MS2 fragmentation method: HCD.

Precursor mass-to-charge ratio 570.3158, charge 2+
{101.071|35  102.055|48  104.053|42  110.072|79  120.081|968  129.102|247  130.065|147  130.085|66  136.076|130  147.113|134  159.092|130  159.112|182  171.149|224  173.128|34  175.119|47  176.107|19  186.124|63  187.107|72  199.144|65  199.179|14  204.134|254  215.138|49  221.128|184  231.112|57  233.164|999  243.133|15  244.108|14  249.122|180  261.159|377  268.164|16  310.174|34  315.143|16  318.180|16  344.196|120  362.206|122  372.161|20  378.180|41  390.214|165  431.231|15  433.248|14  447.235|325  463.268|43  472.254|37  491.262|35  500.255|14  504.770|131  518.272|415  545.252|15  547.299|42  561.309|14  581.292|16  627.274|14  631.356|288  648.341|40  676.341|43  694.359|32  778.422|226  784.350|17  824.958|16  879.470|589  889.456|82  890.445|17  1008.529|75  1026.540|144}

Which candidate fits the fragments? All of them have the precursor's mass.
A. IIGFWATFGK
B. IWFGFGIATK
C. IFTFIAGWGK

C fits best. Matches (b and y ions) = 3 for A, 3 for B and 11 for C.

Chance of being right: 99%
Peak labels: 147.113 y1+, 204.134 y2+, 390.214 y3+, 447.235 y4+, 518.272 y5+, 631.356 y6+, 778.422 y7+, 879.470 y8+, 1026.540 y9+, 261.159 b2+, 362.206 b3+, 129.102 y1-H2O+, 130.085 y1-NH3+, 186.124 y2-H2O+, 187.107 y2-NH3+, 431.231 y8-H2O++, 1008.529 y9-H2O+, 504.770 y9-H2O++, 344.196 b3-H2O+, 491.262 b4-H2O+, 233.164 a2+, 561.309 parent-H2O++, 221.128 int FT-CO, 231.112 int FT-H2O, 244.108 int GW, 249.122 int FT, 315.143 int AGW, 120.081 imm(F), 159.092 imm(W)